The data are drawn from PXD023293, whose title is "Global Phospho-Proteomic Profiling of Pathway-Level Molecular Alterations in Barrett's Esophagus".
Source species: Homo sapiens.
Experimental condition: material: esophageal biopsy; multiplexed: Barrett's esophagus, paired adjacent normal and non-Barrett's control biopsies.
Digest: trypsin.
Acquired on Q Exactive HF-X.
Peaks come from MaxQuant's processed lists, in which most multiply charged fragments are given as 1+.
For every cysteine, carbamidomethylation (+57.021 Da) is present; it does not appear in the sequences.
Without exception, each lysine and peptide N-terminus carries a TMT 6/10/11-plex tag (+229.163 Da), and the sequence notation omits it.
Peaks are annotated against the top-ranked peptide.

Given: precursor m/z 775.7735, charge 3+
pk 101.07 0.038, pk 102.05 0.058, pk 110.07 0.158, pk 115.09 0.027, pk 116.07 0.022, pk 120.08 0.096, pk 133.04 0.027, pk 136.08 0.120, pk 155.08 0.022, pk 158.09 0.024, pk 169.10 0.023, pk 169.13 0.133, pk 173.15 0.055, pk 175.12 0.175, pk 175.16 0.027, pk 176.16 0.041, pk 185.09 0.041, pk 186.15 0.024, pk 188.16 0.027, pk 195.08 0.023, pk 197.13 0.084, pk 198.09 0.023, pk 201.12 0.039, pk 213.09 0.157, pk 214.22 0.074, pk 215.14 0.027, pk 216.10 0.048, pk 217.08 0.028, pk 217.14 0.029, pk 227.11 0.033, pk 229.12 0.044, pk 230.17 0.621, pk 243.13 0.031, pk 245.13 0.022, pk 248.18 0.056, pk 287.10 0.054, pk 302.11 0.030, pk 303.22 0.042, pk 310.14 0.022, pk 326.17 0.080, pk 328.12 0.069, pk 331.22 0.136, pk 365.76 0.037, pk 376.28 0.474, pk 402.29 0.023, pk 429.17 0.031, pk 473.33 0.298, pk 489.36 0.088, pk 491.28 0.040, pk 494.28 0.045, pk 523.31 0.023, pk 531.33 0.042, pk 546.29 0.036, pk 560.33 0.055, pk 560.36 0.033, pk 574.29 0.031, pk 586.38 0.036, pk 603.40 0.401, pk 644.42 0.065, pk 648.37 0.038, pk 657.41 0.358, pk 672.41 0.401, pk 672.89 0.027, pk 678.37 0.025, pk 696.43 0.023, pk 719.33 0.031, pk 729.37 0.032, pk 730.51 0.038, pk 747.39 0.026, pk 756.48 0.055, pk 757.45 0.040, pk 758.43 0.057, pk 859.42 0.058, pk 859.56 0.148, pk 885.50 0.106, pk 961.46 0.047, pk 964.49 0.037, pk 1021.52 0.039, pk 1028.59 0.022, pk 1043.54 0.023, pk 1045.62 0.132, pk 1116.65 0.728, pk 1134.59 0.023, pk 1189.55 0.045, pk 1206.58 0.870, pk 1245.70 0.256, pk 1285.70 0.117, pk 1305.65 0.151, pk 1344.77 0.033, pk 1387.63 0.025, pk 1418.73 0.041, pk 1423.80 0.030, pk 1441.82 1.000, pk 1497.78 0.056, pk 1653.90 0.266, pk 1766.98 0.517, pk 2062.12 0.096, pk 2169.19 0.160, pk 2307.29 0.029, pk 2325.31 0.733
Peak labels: imm. E at 102.05, y1-NH3 at 158.09, y1 at 175.12, whole tag at 230.17, a1 at 303.22, internal PDP at 310.14, internal IPD at 326.17, b1 at 331.22, y4++ at 365.76, a2 at 402.29, y7++ at 523.31, a3 at 531.33, internal EVK at 586.38, a4 at 644.42, b4 at 672.41, y10++ at 672.89, y4 at 730.51, y5 at 859.56, y7-NH3 at 1028.59, y7 at 1045.62, y8 at 1116.65, y9 at 1245.70, y10 at 1344.77, y11-H2O at 1423.80, y11 at 1441.82, y13 at 1653.90, y14 at 1766.98, parent at 2325.31
First choice: TVEIPDPVEAGEEVKVR (0.99)
PTMs: only the fixed ones
Molecular formula: C97[13C]8H175N23[15N]2O33
Monoisotopic mass: 2324.2993 Da
Precursor error: -0.3 ppm
Explained intensity: 49%
Bond coverage: 11 of 16
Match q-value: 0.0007
Species: Homo sapiens
Precursor neutral mass: 2324.299 Da